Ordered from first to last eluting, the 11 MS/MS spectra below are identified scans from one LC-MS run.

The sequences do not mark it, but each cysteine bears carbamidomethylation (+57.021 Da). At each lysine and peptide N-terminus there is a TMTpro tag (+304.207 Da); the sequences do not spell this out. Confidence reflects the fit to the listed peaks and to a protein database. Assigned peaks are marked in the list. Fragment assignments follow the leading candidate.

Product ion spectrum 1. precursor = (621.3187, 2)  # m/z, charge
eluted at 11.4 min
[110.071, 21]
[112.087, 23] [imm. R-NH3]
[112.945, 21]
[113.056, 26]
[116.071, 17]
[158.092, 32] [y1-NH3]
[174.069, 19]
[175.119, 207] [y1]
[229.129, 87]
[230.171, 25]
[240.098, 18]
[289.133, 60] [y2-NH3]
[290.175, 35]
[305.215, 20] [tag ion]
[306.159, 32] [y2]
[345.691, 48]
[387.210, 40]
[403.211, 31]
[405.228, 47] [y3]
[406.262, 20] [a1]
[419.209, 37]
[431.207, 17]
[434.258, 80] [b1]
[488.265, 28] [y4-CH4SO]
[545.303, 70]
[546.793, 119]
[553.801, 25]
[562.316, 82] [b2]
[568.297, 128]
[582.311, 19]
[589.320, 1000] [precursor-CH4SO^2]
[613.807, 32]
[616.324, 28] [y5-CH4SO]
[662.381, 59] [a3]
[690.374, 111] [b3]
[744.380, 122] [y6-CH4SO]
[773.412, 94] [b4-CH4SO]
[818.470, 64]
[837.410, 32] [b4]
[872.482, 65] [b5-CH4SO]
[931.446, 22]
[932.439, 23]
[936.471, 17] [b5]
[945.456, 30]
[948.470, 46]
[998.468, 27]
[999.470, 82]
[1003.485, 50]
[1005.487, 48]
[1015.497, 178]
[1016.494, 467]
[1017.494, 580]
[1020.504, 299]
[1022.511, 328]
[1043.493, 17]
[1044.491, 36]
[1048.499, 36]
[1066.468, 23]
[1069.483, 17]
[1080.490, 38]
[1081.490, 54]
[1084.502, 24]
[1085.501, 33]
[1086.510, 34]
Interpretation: EQQM(ox)VMR (90%)

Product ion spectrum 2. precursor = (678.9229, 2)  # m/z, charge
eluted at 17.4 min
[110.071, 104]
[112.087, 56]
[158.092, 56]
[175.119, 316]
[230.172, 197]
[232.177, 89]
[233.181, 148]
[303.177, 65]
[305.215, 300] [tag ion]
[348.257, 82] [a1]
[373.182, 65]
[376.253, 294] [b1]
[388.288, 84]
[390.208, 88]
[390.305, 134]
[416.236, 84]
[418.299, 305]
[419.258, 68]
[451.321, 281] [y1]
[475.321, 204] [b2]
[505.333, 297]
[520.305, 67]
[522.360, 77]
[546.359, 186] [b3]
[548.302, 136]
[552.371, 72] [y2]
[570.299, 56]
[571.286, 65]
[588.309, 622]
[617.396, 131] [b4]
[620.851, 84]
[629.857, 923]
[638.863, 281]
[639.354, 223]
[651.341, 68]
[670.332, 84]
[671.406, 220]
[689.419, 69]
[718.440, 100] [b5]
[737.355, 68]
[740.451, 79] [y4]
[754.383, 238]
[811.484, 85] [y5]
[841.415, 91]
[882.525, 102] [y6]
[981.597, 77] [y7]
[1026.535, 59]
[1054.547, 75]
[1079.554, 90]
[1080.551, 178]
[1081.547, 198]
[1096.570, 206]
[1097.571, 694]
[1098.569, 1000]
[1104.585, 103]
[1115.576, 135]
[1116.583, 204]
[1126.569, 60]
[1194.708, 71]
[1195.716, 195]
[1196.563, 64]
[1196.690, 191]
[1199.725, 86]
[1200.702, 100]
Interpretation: AVAATSTK (99%)

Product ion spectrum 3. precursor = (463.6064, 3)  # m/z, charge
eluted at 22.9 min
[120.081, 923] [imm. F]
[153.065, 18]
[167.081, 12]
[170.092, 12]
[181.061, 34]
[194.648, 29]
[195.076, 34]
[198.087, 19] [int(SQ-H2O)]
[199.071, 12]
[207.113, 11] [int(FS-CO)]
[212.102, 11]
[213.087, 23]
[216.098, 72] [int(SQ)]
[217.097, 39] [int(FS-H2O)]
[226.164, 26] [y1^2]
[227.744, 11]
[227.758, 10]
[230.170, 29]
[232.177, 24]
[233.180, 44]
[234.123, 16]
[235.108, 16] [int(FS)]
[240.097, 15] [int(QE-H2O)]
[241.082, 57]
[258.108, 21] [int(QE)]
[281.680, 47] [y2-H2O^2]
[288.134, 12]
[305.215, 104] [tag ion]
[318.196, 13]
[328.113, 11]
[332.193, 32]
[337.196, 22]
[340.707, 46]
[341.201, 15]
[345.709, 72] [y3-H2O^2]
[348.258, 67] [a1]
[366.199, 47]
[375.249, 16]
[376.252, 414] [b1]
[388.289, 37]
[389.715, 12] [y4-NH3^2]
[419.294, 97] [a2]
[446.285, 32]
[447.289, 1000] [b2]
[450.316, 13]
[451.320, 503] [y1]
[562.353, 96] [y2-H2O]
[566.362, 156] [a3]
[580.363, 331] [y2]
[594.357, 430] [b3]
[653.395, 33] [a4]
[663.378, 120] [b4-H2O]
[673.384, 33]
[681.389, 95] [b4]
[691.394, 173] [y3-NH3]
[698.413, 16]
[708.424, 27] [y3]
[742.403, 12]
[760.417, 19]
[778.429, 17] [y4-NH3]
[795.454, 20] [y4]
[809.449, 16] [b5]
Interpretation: AAFSQEK (99%)

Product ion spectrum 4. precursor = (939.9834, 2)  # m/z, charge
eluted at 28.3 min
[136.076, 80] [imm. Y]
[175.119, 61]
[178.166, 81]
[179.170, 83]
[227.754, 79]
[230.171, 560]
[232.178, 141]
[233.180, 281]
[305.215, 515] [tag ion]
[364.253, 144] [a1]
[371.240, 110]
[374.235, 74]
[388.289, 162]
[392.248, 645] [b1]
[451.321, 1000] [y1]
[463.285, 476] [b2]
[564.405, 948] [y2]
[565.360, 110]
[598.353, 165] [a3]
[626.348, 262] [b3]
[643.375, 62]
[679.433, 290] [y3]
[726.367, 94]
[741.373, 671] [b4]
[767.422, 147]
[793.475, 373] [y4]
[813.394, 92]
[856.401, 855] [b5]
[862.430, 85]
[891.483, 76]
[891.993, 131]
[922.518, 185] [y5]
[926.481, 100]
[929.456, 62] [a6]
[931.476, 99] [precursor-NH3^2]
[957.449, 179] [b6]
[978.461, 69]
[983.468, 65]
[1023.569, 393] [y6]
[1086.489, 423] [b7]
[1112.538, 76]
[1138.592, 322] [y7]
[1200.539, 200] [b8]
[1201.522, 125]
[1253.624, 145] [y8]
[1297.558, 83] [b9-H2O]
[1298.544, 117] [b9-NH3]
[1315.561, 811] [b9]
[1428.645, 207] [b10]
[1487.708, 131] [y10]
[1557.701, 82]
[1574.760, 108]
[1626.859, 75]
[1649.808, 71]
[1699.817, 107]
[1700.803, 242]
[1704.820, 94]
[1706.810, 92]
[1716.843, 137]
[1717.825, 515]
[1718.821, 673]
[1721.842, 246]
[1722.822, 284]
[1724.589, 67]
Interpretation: SAYDDTENDLK (99%)

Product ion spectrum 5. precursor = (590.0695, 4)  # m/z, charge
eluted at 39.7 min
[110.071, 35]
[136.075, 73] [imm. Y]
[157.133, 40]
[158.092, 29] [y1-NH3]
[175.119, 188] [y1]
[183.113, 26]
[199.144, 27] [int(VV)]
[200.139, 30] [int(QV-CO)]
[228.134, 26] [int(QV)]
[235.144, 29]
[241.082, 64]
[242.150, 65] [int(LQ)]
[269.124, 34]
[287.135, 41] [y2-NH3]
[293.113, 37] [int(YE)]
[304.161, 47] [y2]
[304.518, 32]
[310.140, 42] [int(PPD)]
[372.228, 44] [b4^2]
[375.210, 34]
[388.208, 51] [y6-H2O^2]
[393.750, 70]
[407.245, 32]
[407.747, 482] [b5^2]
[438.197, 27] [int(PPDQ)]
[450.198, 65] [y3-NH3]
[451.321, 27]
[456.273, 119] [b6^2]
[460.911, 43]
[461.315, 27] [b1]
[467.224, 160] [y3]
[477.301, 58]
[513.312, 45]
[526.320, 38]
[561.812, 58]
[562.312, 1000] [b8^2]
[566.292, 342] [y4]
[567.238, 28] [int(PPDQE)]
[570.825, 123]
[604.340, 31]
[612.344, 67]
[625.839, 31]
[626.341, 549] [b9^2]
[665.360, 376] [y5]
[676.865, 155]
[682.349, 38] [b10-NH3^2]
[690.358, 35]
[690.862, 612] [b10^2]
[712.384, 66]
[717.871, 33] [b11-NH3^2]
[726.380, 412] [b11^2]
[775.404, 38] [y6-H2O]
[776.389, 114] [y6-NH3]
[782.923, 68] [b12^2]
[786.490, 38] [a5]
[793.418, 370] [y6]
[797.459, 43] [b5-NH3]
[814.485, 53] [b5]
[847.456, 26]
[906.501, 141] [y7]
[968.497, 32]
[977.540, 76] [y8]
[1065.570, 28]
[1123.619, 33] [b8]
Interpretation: RPGQAPPDQEALQVVYER (99%)

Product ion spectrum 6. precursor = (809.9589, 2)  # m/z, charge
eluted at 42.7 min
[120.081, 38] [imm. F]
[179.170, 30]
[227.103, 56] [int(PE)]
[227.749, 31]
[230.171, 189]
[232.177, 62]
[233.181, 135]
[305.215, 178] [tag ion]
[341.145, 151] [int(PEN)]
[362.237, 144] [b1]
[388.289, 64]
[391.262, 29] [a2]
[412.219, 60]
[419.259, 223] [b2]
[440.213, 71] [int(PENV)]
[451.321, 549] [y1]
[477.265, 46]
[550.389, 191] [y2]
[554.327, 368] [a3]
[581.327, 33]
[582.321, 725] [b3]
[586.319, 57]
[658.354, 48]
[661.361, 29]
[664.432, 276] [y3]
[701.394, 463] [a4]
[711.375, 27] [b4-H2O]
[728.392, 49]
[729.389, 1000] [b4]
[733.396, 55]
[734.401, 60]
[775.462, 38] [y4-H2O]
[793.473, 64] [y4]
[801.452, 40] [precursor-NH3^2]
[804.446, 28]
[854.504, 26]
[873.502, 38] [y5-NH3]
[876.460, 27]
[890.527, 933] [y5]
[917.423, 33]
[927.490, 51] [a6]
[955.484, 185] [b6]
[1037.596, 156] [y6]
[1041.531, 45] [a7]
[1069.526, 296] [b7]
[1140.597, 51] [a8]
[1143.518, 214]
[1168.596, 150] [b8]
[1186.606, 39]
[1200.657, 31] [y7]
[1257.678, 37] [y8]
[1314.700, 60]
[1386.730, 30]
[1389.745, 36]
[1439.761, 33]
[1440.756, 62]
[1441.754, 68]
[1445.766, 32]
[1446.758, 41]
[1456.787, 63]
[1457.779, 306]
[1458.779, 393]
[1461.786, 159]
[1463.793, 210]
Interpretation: GGYFPENVK (99%)

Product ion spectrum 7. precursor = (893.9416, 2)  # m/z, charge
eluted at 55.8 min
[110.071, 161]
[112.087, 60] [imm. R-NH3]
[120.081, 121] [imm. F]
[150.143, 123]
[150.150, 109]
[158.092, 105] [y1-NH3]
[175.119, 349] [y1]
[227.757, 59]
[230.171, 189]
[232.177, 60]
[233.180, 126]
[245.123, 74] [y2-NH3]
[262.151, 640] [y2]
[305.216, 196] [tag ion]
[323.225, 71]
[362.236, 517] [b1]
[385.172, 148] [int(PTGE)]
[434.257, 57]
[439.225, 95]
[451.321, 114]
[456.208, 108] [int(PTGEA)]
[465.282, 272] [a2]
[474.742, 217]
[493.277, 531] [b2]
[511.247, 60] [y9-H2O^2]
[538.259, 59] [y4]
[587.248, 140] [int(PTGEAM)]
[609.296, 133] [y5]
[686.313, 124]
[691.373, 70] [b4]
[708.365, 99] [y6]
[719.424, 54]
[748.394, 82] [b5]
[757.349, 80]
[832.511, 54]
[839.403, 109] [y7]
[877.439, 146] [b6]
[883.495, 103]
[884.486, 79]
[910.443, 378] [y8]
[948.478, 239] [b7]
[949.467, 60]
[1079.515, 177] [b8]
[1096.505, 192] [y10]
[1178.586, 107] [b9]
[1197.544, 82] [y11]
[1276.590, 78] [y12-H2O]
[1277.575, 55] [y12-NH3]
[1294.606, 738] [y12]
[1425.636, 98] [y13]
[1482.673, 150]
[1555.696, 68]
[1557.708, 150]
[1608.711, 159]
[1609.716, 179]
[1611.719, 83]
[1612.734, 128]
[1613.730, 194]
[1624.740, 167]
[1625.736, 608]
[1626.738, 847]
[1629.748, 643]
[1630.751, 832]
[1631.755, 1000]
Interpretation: GMPTGEAMVAFESR (99%)

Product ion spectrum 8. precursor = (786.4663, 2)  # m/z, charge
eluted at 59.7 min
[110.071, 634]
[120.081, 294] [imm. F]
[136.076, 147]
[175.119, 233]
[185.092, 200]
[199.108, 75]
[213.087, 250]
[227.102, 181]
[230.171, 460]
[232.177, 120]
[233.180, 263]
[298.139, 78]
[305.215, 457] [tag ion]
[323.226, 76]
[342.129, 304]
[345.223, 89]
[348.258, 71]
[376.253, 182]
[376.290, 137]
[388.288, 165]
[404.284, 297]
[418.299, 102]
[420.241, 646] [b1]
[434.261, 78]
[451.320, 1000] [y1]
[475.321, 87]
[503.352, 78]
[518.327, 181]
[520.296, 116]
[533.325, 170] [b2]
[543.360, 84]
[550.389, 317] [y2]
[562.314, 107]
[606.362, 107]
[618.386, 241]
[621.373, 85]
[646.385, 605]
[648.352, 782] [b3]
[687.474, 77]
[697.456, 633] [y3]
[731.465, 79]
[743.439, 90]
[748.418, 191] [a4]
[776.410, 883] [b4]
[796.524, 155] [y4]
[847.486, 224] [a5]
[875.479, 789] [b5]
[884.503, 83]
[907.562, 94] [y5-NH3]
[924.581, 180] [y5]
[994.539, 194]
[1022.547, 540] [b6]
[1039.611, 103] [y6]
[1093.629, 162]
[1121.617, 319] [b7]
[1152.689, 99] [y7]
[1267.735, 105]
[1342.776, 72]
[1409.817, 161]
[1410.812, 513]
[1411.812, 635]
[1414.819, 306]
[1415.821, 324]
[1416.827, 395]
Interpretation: DIDQVFVK (99%)

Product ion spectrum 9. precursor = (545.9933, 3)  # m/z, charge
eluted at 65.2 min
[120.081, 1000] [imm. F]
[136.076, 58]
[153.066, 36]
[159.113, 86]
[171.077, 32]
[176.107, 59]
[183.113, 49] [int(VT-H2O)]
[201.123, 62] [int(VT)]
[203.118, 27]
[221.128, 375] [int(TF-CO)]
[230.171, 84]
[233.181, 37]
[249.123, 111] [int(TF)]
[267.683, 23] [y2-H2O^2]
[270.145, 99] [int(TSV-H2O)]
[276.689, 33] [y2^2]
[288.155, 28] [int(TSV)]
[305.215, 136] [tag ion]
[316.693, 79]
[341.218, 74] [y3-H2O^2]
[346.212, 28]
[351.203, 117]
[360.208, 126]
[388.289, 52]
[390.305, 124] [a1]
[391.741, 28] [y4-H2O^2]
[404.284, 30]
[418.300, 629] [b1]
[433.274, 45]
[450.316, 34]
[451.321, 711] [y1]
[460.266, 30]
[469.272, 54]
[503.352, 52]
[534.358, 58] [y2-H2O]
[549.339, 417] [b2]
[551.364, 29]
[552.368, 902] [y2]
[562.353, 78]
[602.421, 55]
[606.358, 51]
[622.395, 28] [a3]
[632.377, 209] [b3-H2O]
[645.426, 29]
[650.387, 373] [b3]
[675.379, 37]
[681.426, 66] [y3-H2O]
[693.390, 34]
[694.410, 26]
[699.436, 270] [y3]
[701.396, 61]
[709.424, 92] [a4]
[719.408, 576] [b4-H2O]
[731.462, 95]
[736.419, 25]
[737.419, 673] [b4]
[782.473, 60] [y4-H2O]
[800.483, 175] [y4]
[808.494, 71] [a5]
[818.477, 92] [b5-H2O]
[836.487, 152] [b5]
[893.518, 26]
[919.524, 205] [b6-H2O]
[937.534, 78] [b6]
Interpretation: IMTSVTFTK (99%)

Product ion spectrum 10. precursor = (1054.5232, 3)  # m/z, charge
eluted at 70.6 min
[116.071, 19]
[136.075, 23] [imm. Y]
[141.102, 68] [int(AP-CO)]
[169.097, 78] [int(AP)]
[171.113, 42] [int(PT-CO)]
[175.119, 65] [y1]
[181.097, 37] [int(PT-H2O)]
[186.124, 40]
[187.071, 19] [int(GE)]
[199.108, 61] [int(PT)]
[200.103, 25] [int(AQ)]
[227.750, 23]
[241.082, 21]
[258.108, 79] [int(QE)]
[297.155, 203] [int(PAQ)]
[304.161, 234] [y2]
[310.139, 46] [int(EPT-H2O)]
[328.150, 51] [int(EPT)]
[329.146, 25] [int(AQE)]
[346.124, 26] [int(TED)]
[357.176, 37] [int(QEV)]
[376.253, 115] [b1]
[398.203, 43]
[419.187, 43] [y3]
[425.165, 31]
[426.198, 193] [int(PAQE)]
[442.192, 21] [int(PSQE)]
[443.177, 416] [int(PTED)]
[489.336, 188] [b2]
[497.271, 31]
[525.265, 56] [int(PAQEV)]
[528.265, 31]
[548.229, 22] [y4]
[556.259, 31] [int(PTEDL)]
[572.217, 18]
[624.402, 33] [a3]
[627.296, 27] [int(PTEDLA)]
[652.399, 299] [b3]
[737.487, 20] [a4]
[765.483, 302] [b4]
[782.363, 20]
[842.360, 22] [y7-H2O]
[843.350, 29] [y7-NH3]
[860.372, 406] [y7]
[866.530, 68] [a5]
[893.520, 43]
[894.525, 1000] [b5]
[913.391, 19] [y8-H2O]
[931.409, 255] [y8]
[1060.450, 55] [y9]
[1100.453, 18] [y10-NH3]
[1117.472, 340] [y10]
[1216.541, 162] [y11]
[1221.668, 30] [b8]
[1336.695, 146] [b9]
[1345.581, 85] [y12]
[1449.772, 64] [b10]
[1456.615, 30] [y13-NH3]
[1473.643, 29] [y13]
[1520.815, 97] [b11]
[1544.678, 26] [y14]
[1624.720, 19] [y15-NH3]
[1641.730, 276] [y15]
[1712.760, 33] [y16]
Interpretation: ALYLEPTEDLAPAQEVGEAPSQEDER (99%)

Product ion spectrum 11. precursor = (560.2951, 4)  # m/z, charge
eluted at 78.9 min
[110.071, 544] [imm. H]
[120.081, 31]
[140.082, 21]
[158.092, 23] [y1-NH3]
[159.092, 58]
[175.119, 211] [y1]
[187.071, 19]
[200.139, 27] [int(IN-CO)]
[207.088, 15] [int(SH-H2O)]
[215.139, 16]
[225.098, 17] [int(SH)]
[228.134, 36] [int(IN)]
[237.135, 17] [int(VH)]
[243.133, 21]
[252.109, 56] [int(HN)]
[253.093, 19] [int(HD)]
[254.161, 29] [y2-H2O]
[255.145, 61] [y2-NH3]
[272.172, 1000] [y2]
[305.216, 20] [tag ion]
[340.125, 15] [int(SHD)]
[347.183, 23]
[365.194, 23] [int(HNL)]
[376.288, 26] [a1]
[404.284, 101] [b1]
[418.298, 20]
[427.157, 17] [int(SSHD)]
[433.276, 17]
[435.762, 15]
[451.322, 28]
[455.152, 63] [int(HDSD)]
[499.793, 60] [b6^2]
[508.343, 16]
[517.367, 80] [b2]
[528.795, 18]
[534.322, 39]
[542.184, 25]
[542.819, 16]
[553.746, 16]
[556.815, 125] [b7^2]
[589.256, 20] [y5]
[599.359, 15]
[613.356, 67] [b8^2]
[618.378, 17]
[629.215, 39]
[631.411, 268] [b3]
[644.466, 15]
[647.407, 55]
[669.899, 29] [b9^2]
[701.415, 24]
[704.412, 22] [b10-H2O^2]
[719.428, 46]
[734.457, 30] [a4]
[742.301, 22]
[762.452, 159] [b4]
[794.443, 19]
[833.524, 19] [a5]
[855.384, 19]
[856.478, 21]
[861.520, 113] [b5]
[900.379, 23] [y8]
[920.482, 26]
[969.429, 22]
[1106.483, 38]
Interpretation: VINMVHNLLSSHDSDPR (99%)

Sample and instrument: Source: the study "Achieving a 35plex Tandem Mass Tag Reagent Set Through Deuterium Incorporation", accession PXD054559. Biological source: Homo sapiens. Experimental condition: material: cells. Enzyme: trypsin. Fragmented by HCD.